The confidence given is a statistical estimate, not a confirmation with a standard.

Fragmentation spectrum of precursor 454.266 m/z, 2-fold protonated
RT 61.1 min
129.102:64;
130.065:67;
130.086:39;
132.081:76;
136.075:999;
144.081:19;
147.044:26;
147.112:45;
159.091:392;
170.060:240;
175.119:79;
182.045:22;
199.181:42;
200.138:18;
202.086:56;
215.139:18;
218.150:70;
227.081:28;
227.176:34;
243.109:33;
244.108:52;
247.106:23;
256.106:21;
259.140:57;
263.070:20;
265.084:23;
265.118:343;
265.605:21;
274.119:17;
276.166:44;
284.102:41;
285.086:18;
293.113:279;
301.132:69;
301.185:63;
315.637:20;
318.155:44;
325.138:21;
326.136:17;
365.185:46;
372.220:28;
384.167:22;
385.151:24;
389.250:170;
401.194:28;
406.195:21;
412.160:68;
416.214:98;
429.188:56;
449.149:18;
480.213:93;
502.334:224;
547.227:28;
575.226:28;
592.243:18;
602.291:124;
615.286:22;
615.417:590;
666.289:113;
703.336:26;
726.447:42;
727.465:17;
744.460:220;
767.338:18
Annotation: Y immonium (136.075), y5 (615.417), a2 (265.118), b2 (293.113), y4 (502.334), y6 (744.460), y3 (389.250), y1 (175.119), y2-NH3 (259.140), y2 (276.166), internal LI-CO (199.181), y6-H2O (726.447), internal LI (227.176), y3-NH3 (372.220), b3 (406.195), internal IT (215.139)
Suggested sequence: YELIITR - very high, 99%
Chemical formula: C42H70N10O12; Calculated mass: 906.5175 Da; Explained intensity: 56%; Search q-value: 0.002; Taxon: Homo sapiens; Neutral mass: 906.517 Da; Order taken from the database: none

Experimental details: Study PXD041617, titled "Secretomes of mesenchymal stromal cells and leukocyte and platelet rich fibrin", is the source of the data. Biological source: Homo sapiens. Experimental condition: material: L-PRF conditioned medium; extract: conditioned medium, 3 kDa ultrafiltration. enzyme=trypsin. Data were collected with HCD fragmentation on LTQ Orbitrap Elite.